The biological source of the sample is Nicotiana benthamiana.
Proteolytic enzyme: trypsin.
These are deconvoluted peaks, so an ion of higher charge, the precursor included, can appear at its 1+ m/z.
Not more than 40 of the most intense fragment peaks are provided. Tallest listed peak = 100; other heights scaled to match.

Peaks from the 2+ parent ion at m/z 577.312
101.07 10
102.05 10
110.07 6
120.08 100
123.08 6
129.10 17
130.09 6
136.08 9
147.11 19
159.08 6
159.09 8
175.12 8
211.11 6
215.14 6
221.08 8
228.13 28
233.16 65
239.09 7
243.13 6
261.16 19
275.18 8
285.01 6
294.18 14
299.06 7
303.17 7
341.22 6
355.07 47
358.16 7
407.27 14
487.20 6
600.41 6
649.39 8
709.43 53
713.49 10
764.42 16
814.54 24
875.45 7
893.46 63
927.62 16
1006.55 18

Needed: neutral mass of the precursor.
It comes to 1152.609 Da, via (m/z − 1.00728) × 2.

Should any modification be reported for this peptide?
No, none.

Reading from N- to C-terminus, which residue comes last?
The residue is lysine (K).

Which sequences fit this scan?
1. FLEDLELFK (confidence 0.99)

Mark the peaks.
102.05 (immonium E), 120.08 (immonium F), 129.10 (y1-18), 130.09 (y1-17), 147.11 (y1), 215.14 (LE-28 internal), 233.16 (a2), 243.13 (LE internal), 261.16 (b2), 294.18 (y2), 358.16 (LED internal), 407.27 (y3), 487.20 (EDLE internal), 649.39 (y5), 764.42 (y6), 875.45 (y7-18), 893.46 (y7), 1006.55 (y8)